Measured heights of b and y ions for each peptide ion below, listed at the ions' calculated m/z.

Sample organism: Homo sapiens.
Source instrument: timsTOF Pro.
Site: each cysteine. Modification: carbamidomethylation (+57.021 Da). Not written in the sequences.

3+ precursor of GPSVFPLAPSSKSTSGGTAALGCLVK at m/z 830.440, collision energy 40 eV
341.182[30] "b(4)"
488.250[20] "b(5)"
519.296[25] "y(4)"
576.317[26] "y(5)"
689.401[16] "y(6)"
769.424[13] "b(8)"
779.399[31] "b(17)^2"
829.923[42] "b(18)^2"
831.476[23] "y(8)"
860.949[29] "y(18)^2"
932.523[36] "y(9)"
953.009[29] "y(20)^2"
953.509[28] "b(10)"
1001.536[100] "y(21)^2"
1075.070[33] "y(22)^2"
1124.604[36] "y(23)^2"
1133.598[13] "y(12)"
1168.120[24] "y(24)^2"
1168.636[33] "b(12)"
1234.646[3] "y(13)"
1321.678[21] "y(14)"

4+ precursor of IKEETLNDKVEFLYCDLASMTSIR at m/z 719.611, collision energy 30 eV
476.283[56] "y(4)"
577.271[72] "y(10)^2"
607.323[34] "y(5)"
694.355[48] "y(6)"
715.344[80] "y(12)^2"
723.877[55] "b(12)^2"
765.392[45] "y(7)"
780.419[51] "b(13)^2"
861.951[35] "b(14)^2"
878.476[18] "y(8)"
993.503[47] "y(9)"
999.480[100] "b(16)^2"
1153.534[17] "y(10)"

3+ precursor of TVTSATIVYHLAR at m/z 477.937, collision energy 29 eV
359.240[27] "y(3)"
379.719[36] "y(6)^2"
436.261[32] "y(7)^2"
486.785[37] "y(8)^2"
496.299[32] "y(4)"
522.303[40] "y(9)^2"
565.819[39] "y(10)^2"
659.362[100] "y(5)"
758.431[44] "y(6)"
871.515[51] "y(7)"
972.562[13] "y(8)"
1043.600[33] "y(9)"

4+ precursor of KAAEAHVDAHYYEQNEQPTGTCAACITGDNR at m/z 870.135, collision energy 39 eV
289.162[95] "y(2)"
404.189[50] "y(3)"
411.709[100] "b(8)^2"
453.709[59] "y(8)^2"
461.210[52] "y(4)"
562.258[52] "y(5)"
597.289[58] "b(11)^2"
675.342[38] "y(6)"
678.820[62] "b(12)^2"
698.801[50] "y(13)^2"
743.341[75] "b(13)^2"
747.327[53] "y(14)^2"
807.371[60] "b(14)^2"
822.410[6] "b(8)"
835.373[35] "y(7)"
864.392[57] "b(15)^2"
893.448[40] "b(9)"
906.410[53] "y(8)"
928.914[38] "b(16)^2"
977.447[55] "y(9)"
992.943[37] "b(17)^2"
1091.993[72] "b(19)^2"
1137.478[45] "y(10)"
1295.547[40] "y(12)"
1322.080[87] "b(24)^2"

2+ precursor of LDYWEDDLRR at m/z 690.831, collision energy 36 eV
444.304[91] "y(3)"
559.331[44] "y(4)"
578.261[68] "b(4)"
674.358[100] "y(5)"
803.401[55] "y(6)"
822.330[33] "b(6)"
989.480[54] "y(7)"